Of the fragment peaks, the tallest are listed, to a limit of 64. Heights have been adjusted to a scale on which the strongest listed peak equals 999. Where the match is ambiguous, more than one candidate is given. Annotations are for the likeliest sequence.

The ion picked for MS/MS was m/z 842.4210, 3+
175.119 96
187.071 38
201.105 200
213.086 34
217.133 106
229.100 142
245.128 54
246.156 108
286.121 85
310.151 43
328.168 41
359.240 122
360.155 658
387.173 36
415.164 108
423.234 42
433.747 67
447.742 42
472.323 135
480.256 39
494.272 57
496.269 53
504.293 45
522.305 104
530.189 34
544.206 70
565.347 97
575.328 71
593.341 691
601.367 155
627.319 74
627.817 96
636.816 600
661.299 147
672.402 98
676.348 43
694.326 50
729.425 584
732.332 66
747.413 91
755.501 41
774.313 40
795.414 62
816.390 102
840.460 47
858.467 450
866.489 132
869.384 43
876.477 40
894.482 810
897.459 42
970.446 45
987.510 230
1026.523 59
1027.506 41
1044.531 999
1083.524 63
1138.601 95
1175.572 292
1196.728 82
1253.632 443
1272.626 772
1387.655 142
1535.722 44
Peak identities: 175.12 [y1], 246.16 [y2], 359.24 [y3], 472.32 [y4], 601.37 [y5], 672.40 [y6], 729.43 [y7], 858.47 [y8], 987.51 [y9], 1044.53 [y10], 1175.57 [y11], 1272.63 [y12], 636.82 [y12(2+)], 1387.66 [y13], 694.33 [y13(2+)], 816.39 [y15(2+)], 522.31 [b5], 593.34 [b6], 747.41 [b8], 894.48 [b9], 447.74 [b9(2+)], 496.27 [b10(2+)], 1138.60 [b11], 1253.63 [b12], 627.32 [b12(2+)], 840.46 [y8-H2O], 1026.52 [y10-H2O], 1027.51 [y10-NH3], 627.82 [y12-H2O(2+)], 504.29 [b5-H2O], 575.33 [b6-H2O], 876.48 [b9-H2O], 565.35 [a6], 866.49 [a9], 187.07 [internal GE], 201.11 [internal PM-CO], 213.09 [internal DP], 217.13 [internal FP-CO], 229.10 [internal PM], 245.13 [internal FP], 286.12 [internal PMG], 310.15 [internal THA], 360.16 [internal PFD], 415.16 [internal PMGE], 423.23 [internal ALTH], 544.21 [internal PMGEE], 661.30 [internal PGFPFD]
Matches: {"VALTHAPGFPFDPMGEEGAEIIAR": "99%"}
Chemical formula: C114H173N29O34S; Share of listed intensity explained: 92%; Bonds covered: 18 of 23; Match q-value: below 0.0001; Protein's organism: Paracoccus denitrificans; Order not shown by the fragments: V1-H5, P7-G8

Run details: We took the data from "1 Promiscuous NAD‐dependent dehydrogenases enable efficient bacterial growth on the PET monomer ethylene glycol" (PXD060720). Organism(s): Paracoccus denitrificans SD1. Recorded for this sample: material: cells. Proteins were digested with trypsin. Precursors were fragmented using HCD; instrument: Orbitrap Exploris 480.